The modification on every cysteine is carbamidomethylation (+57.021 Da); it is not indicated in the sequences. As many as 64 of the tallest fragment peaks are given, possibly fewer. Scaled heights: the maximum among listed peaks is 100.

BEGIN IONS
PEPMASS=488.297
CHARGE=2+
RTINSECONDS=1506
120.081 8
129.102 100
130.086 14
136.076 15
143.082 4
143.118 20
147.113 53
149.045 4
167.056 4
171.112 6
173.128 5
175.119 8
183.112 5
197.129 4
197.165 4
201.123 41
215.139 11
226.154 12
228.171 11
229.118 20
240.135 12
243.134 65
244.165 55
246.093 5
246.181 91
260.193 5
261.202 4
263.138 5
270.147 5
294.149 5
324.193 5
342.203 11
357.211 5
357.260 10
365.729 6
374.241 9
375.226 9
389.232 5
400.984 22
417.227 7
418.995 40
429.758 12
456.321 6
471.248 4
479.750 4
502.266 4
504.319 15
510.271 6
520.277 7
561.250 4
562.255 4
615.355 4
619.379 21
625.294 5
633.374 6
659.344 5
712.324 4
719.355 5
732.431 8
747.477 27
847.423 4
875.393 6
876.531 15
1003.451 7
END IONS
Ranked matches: {"VEKYVLPK": 0.99}
PTMs: none | Bonds covered: 5 of 7 | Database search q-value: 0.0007
Assigned peaks: 147.113 is y1 | 244.165 is y2 | 456.321 is y4 | 619.379 is y5 | 747.477 is y6 | 374.241 is y6^2 | 229.118 is b2 | 357.211 is b3 | 520.277 is b4 | 732.431 is b6 | 129.102 is y1-H2O | 130.086 is y1-NH3 | 226.154 is y2-H2O | 365.729 is y6-NH3^2 | 429.758 is y7-H2O^2 | 502.266 is b4-H2O | 201.123 is a2 | 504.319 is internal KYVL | 136.076 is immonium Y
Probably co-isolated: AVYKQYSDATYR, charge 3, m/z 488.91; its peaks: 171.112 is b2 | 175.119 is y1 | 510.271 is y4 | 625.294 is y5 | 712.324 is y6 | 875.393 is y7 | 1003.451 is y8

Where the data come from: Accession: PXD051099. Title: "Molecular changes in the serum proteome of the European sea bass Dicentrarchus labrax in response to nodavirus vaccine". Origin (species): Dicentrarchus labrax. The enzyme used for digestion was trypsin. The measurements were made on Orbitrap Exploris 480.